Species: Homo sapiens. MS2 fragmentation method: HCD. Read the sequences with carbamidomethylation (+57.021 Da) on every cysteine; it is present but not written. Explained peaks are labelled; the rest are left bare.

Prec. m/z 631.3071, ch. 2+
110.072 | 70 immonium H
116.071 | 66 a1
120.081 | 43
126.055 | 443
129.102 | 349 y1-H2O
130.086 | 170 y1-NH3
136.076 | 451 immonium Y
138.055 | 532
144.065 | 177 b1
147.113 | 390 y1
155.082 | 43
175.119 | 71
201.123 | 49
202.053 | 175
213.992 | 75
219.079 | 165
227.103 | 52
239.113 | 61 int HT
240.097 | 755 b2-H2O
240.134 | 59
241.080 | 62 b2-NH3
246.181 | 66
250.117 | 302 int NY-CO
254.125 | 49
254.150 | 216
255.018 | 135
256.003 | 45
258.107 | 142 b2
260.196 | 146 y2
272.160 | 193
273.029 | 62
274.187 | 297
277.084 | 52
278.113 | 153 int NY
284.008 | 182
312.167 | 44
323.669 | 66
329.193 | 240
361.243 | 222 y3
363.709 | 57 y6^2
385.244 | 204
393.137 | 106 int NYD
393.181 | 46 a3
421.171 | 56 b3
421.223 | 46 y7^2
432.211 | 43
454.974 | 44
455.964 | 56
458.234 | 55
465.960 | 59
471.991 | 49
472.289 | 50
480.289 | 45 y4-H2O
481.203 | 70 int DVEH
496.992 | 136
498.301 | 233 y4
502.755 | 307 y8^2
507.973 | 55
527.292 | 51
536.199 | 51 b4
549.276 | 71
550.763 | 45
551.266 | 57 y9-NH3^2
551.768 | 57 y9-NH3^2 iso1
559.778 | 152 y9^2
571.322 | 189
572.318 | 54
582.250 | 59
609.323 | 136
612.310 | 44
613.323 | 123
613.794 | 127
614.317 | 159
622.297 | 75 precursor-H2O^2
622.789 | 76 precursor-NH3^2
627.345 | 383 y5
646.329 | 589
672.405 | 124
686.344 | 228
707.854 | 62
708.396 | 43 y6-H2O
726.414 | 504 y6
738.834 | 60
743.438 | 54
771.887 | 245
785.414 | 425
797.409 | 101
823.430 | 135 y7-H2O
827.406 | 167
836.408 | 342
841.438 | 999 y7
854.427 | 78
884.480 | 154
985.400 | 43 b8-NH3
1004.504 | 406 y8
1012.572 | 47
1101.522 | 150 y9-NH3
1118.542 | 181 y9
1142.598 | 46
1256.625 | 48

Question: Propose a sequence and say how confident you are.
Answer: [Acetyl]-TNYDVEHTIK, probability 0.99

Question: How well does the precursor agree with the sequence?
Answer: The expected m/z is 631.3066, making the error +0.8 ppm.

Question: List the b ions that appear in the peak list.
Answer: b1, b2, b3 and b4.